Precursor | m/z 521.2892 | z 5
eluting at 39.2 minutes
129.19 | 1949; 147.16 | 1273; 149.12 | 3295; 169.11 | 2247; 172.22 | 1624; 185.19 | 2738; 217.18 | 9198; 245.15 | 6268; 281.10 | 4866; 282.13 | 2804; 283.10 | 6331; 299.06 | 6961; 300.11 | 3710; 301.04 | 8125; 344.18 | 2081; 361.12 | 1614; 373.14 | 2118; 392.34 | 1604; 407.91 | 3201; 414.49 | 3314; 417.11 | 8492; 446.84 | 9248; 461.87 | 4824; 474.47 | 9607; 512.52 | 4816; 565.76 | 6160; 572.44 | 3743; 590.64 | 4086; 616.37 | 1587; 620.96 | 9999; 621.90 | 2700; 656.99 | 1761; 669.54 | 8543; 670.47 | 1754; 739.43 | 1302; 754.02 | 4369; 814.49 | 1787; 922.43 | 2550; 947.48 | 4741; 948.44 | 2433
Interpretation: MLVPGRPVKDATPPPVPAERPSYK
Estimated confidence: 90%
Modified residues: none
Elemental formula: C118H192N32O32S
Cleavages seen: 7 of 23
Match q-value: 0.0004
Protein match: DmX-like protein 2 (Dmxl2, Q8BPN8)
Position in protein: 2418-2441
Taxon: Mus musculus
Neutral mass: 2601.410 Da
Marked peaks: y1 at 147.16, y8 at 947.48, y10++ at 572.44, y11++ at 620.96, y12++ at 669.54, y12+++ at 446.84, y21+++ at 754.02, b2 at 245.15, b3 at 344.18, y1-H2O at 129.19, a2 at 217.18, y8++ or y13-H2O+++ at 474.47, y8 M+1 at 948.44

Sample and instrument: Taxon: Mus musculus. The study seeks binding partners of the synaptic protein CTNND2 (delta-catenin) in developing synapses. Synaptic membrane fractions from postnatal day 15 mouse brains were immunoprecipitated with an anti-CTNND2 antibody or control rabbit IgG, and the bound proteins were identified by LC-MS/MS. Recorded for this sample: strain: Swiss; material: brain synaptic membrane fraction; time: postnatal day 15. The digesting enzyme was trypsin. MS instrument: Orbitrap Fusion | fragmentation: HCD. Fragment masses are of low resolution, good to about 0.5 m/z.